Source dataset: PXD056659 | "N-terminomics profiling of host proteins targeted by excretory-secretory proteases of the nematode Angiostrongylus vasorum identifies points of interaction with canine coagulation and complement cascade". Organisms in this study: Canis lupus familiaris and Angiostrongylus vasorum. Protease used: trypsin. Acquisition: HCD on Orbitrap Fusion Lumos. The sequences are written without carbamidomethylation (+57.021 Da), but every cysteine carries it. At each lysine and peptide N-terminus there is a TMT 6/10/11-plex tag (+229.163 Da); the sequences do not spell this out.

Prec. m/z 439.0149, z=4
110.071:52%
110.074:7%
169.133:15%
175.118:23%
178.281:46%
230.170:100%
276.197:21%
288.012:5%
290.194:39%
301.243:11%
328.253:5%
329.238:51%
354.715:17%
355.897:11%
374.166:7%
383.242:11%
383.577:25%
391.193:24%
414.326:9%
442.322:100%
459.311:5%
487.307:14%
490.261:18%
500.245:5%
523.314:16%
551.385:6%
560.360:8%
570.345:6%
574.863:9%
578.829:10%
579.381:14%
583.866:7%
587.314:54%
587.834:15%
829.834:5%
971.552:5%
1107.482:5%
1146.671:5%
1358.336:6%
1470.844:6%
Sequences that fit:
1) VLHEKTPVSER: 99%
Cleavages seen: 9 of 10; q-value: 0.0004; Order not fixed by the main ion series: S9-E10
Labelled peaks:
m/z 110.071: immonium H
m/z 175.118: y1
m/z 230.170: intact tag
m/z 290.194: b3 2+
m/z 301.243: a1
m/z 329.238: b1
m/z 354.715: b4 2+
m/z 355.897: b5 3+
m/z 374.166: y3-NH3
m/z 391.193: y3
m/z 414.326: a2
m/z 442.322: b2
m/z 459.311: int KT
m/z 487.307: int EK
m/z 490.261: y4
m/z 523.314: y7 2+
m/z 551.385: a3
m/z 574.863: b6-H2O 2+
m/z 578.829: y8-H2O 2+
m/z 579.381: b3
m/z 583.866: b6 2+
m/z 587.314: y5
m/z 587.834: y8 2+